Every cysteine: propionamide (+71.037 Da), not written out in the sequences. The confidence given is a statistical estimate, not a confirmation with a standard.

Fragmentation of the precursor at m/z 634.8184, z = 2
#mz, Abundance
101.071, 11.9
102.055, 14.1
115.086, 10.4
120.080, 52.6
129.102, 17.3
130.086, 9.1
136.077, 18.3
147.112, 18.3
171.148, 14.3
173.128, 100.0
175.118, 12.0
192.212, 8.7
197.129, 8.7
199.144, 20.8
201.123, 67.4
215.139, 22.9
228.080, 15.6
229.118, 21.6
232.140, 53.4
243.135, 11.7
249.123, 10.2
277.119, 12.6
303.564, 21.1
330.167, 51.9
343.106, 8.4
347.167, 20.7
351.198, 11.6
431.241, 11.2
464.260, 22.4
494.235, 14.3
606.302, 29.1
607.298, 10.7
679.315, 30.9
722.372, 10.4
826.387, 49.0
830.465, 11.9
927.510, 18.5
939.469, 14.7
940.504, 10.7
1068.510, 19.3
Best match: SIEIFGQFN(deam)GR (confidence 99%)
Mods: deamidation on N9; Molecular formula: C57H85N15O18; Mass error: +2.0 ppm; Bonds covered: 8 of 10; Protein match: Complement component C9 (C9, Q3MHN2); Position in protein: 64-74; Protein's organism: Bos taurus; Order taken from the database: S1-I2, G6-Q7
Fragment ions: 175.118: y1; 232.140: y2; 347.167: y3; 494.235: y4; 679.315: y6; 826.387: y7; 939.469: y8; 1068.510: y9; 201.123: b2; 330.167: b3; 173.128: a2; 215.139: int(IE-CO); 243.135: int(IE); 101.071: imm(Q); 102.055: imm(E); 120.080: imm(F)

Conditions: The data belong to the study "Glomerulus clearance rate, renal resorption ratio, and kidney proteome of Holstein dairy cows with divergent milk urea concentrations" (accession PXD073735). The sample material stems from Bos taurus. Enzyme used for proteolysis: trypsin. MS instrument: Q Exactive HF.